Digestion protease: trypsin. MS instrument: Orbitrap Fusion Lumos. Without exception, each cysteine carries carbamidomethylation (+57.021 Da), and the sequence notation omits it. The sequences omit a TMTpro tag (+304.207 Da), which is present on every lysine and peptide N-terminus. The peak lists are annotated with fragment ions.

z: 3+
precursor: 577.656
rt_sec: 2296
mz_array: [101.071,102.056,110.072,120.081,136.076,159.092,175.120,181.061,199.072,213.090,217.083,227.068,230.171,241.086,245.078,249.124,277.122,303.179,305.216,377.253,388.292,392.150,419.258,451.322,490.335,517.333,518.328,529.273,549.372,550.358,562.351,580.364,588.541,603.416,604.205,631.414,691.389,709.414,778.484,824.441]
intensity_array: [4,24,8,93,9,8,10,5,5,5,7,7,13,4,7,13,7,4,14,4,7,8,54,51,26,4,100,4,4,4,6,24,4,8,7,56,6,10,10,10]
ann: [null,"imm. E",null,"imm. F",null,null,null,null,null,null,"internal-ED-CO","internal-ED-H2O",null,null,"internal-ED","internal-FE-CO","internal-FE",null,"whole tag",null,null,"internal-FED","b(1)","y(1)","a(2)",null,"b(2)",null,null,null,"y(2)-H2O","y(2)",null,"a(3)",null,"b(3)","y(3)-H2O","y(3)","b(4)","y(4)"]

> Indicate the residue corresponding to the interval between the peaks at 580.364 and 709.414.
The difference is 129.050, which corresponds to glutamate (E), residue mass 129.043.

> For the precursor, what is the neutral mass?
1729.946 Da, which is the difference m/z − 1.00728 multiplied by 3.

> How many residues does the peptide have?
The peptide has 9 residues.

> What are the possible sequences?
NVIFEDEEK
Reliability: very strong

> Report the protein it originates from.
ADP-ribosylation factor-binding protein GGA1 (Gga1, Q8R0H9), residues 166 to 174.

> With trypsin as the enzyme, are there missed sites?
No site was missed.

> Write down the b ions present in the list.
b1, b2, b3 and b4.

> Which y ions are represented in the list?
y1, y2, y3 and y4.